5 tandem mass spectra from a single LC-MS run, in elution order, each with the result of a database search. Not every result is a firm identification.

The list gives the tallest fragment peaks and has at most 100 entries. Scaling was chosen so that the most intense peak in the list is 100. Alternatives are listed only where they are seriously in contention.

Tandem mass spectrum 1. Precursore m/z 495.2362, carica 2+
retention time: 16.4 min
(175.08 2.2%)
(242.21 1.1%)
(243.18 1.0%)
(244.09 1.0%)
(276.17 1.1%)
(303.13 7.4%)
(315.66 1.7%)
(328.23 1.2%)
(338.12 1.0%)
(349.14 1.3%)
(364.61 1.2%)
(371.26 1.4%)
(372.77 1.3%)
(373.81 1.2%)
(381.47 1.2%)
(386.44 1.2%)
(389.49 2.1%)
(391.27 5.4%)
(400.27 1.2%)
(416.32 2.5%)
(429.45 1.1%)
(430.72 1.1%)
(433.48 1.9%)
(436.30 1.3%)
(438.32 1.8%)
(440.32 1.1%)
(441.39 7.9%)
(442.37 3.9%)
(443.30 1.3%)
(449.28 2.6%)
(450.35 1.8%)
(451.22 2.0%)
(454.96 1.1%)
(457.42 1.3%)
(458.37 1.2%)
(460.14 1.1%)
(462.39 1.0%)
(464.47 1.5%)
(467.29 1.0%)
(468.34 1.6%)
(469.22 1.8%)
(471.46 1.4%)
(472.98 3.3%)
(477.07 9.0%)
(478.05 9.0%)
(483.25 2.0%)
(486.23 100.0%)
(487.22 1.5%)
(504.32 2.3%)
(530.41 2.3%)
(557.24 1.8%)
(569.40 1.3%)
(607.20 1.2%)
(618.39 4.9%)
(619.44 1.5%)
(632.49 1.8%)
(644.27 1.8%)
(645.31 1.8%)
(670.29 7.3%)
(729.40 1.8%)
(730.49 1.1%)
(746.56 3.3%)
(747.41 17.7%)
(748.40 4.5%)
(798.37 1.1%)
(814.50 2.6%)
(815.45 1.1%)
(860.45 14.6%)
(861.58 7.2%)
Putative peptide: QDTDNIGAR (confidence 99%)
Fragment ions:
| m/z | ion |
|---|---|
| 175.08 | y_1 |
| 303.13 | y_3 |
| 416.32 | y_4 |
| 530.41 | y_5 |
| 746.56 | y_7 |
| 670.29 | b_6-NH3 |
| 486.23 | precursor-H2O²⁺ |

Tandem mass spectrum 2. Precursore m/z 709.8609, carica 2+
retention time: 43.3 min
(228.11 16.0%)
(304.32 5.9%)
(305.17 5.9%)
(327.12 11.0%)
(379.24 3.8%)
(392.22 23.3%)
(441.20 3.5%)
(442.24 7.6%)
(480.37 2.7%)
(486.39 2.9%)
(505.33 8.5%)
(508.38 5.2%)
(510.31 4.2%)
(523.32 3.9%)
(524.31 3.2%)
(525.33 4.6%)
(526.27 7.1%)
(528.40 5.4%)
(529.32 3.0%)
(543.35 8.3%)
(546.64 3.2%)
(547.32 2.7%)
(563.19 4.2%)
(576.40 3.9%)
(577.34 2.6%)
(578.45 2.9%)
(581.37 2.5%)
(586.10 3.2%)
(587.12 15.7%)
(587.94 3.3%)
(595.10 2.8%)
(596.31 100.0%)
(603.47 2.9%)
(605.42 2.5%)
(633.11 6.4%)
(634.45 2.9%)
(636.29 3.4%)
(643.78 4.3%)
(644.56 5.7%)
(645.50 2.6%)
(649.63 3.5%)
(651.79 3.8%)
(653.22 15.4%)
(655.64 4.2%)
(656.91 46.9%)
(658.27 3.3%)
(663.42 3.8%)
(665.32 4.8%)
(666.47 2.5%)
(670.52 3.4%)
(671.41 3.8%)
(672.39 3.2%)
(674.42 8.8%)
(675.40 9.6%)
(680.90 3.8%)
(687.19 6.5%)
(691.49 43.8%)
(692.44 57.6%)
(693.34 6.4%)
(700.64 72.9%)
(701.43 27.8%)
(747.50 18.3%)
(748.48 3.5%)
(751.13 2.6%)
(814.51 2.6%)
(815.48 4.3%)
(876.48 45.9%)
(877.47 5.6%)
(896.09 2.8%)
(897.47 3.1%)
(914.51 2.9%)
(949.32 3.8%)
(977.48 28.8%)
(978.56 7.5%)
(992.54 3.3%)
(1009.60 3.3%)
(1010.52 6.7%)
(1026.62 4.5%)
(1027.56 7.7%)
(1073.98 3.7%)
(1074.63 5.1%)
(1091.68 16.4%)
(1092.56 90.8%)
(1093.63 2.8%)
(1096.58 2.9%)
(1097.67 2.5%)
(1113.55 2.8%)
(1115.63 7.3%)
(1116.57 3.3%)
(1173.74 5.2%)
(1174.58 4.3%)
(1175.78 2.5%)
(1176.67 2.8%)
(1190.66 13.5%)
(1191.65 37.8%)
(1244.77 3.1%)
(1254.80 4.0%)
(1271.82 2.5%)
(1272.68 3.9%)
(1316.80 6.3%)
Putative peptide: INVN(deam)TENQISSAK (confidence 98%)
Fragment ions:
| m/z | ion |
|---|---|
| 305.17 | y_3 |
| 392.22 | y_4 |
| 505.33 | y_5 |
| 747.50 | y_7 |
| 876.48 | y_8 |
| 977.48 | y_9 |
| 1092.56 | y_10 |
| 1191.65 | y_11 |
| 596.31 | y_11²⁺ |
| 653.22 | y_12²⁺ |
| 228.11 | b_2 |
| 327.12 | b_3 |
| 442.24 | b_4 |
| 543.35 | b_5 |
| 672.39 | b_6 |
| 914.51 | b_8 |
| 1027.56 | b_9 |
| 1272.68 | b_12 |
| 1074.63 | y_10-H2O |
| 525.33 | b_5-H2O |
| 526.27 | b_5-NH3 |
| 897.47 | b_8-NH3 |
| 1009.60 | b_9-H2O |
| 1010.52 | b_9-NH3 |
| 1096.58 | b_10-H2O |
| 700.64 | precursor-H2O²⁺ |
| 748.48 | y_7 isotope |
| 877.47 | y_8 isotope |
| 978.56 | y_9 isotope |
| 1093.63 | y_10 isotope |
| 1097.67 | b_10-H2O isotope |

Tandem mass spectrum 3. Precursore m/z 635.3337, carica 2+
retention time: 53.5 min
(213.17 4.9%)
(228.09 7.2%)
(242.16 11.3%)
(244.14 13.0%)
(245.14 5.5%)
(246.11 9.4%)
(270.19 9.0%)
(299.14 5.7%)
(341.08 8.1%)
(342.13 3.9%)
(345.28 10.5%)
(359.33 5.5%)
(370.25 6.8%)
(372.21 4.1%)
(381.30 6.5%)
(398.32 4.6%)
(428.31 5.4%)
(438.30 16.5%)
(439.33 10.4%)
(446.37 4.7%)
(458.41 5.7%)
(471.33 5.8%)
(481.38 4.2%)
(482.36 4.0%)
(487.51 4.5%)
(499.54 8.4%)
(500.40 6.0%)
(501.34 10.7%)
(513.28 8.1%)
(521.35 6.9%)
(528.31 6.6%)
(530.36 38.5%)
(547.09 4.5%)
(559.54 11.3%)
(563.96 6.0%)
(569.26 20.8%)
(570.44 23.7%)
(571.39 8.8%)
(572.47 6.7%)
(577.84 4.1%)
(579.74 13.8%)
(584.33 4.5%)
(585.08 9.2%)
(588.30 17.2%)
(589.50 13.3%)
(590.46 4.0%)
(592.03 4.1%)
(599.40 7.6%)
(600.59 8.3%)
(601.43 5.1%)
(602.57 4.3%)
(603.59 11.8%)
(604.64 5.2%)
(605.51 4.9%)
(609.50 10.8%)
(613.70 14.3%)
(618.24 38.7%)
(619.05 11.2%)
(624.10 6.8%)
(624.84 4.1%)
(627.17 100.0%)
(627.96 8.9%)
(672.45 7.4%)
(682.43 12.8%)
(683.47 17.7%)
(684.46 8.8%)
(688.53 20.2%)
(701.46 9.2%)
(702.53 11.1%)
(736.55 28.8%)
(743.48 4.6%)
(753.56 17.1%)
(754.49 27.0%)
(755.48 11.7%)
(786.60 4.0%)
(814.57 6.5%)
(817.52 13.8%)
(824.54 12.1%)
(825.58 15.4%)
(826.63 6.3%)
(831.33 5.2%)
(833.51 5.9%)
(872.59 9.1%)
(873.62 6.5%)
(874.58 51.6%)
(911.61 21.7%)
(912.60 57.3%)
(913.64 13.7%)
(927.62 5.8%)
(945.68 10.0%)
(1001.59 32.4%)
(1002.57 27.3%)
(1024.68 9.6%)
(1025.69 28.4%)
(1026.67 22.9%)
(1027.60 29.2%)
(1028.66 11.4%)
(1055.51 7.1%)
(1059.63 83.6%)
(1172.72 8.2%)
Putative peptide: unknown

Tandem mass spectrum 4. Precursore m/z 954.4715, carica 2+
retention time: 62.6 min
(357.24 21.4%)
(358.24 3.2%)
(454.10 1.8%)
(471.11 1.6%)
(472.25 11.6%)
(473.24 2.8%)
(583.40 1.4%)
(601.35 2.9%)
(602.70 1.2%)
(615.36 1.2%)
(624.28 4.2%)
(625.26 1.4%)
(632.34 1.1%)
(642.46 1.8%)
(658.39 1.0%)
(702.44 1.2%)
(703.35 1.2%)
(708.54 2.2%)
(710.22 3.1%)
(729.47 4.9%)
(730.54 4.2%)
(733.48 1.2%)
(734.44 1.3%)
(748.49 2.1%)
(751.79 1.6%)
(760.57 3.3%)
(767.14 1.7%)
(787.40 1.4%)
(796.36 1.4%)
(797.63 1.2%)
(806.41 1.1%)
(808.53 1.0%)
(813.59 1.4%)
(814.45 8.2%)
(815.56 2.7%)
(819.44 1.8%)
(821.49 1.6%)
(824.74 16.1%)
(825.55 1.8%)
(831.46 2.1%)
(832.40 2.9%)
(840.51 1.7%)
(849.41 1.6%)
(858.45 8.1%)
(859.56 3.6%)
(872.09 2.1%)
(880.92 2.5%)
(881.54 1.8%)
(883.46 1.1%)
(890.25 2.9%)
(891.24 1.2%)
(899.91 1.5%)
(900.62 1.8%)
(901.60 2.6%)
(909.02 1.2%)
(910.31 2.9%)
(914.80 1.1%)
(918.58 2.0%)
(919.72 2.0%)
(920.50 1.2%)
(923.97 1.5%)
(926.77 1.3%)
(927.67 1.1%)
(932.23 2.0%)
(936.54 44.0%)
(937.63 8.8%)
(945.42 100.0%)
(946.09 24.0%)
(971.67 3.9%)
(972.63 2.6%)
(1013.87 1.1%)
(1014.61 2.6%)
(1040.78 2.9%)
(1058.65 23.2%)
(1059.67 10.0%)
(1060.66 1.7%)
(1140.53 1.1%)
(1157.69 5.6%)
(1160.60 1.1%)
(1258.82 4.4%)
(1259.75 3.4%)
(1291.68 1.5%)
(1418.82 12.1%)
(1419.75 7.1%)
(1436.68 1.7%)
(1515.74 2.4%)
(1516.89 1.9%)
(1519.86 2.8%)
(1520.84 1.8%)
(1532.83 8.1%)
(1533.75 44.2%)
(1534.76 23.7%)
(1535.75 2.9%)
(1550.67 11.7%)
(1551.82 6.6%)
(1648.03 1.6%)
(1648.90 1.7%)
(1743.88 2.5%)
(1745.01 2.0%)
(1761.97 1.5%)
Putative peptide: QMGATC(cam)TVSIEKEDPLK isolated at M+1 (confidence 99%)
Fragment ions:
| m/z | ion |
|---|---|
| 357.24 | y_3 |
| 601.35 | y_5 |
| 729.47 | y_6 |
| 858.45 | y_7 |
| 971.67 | y_8 |
| 1058.65 | y_9 |
| 1157.69 | y_10 |
| 1258.82 | y_11 |
| 1418.82 | y_12 |
| 1519.86 | y_13 |
| 760.57 | y_13²⁺ |
| 890.25 | y_16²⁺ |
| 936.54 | b_9 |
| 1550.67 | b_14 |
| 1040.78 | y_9-H2O |
| 831.46 | b_8-H2O |
| 832.40 | b_8-NH3 |
| 918.58 | b_9-H2O |
| 1532.83 | b_14-H2O |
| 1533.75 | b_14-NH3 |
| 1743.88 | b_16-NH3 |
| 472.25 | y_4 or b_5-NH3 |
| 824.74 | y_15²⁺ or b_15²⁺ |
| 945.42 | precursor-H2O²⁺ |
| 358.24 | y_3 isotope |
| 859.56 | y_7 isotope |
| 937.63 | b_9 isotope |
| 972.63 | y_8 isotope |
| 1059.67 | y_9 isotope |
| 1259.75 | y_11 isotope |
| 1419.75 | y_12 isotope |
| 1520.84 | y_13 isotope |
| 1534.76 | b_14-NH3 isotope |
| 1551.82 | b_14 isotope |
| 1745.01 | b_16-NH3 isotope |

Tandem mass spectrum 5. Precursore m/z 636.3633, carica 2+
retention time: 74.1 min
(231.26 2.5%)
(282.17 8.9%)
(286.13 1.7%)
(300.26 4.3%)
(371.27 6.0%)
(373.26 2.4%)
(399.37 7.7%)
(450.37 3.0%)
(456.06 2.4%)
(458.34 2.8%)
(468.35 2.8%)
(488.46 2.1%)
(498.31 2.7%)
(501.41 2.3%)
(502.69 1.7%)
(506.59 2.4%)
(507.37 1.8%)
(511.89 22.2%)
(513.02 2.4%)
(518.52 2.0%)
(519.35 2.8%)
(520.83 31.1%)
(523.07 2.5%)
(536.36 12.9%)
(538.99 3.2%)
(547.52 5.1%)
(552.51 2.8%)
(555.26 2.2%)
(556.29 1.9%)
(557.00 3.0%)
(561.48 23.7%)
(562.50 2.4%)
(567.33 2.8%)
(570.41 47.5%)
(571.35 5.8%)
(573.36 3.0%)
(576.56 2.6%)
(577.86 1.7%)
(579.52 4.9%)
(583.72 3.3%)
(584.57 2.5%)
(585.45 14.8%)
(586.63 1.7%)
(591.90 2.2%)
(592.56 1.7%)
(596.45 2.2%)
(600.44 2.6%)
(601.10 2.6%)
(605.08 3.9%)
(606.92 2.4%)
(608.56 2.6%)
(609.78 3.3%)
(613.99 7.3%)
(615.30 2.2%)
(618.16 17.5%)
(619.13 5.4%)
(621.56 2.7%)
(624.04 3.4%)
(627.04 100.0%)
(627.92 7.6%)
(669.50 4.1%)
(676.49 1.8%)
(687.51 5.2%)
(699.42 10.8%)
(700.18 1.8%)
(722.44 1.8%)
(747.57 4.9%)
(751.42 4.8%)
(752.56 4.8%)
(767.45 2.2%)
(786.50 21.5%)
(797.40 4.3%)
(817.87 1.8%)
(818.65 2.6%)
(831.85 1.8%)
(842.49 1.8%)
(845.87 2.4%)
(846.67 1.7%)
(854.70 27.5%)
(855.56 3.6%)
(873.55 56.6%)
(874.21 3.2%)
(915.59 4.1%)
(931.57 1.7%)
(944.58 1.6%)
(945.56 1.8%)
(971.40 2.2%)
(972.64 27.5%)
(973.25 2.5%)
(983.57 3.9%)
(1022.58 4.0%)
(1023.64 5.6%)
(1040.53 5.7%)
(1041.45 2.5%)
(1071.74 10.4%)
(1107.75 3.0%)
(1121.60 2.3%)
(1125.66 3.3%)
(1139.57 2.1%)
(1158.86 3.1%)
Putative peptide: ISVVSSNPDLLK (confidence 99%)
Fragment ions:
| m/z | ion |
|---|---|
| 488.46 | y_4 |
| 585.45 | y_5 |
| 699.42 | y_6 |
| 786.50 | y_7 |
| 873.55 | y_8 |
| 972.64 | y_9 |
| 1071.74 | y_10 |
| 536.36 | y_10²⁺ |
| 300.26 | b_3 |
| 399.37 | b_4 |
| 573.36 | b_6 |
| 687.51 | b_7 |
| 1125.66 | b_11 |
| 282.17 | b_3-H2O |
| 468.35 | b_5-H2O |
| 669.50 | b_7-H2O |
| 767.45 | b_8-NH3 |
| 1107.75 | b_11-H2O |
| 371.27 | a_4 |
| 458.34 | a_5 |
| 627.04 | precursor-H2O²⁺ |
| 586.63 | y_5 isotope |

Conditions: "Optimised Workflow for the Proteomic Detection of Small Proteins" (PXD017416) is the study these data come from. Species of origin: Bacillus subtilis subsp. subtilis str. 168. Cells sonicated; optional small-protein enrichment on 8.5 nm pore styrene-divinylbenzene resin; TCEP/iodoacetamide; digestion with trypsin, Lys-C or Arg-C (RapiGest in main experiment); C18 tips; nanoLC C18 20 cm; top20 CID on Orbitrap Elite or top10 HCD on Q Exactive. Experimental condition: strain: 168 trp+; material: cells; extract: trypsin digest; method: LTQ Orbitrap Elite, CID. Proteins were cut into peptides with trypsin. Ion dissociation was performed by CID. Low-resolution MS/MS; allow 0.5 m/z on fragment masses.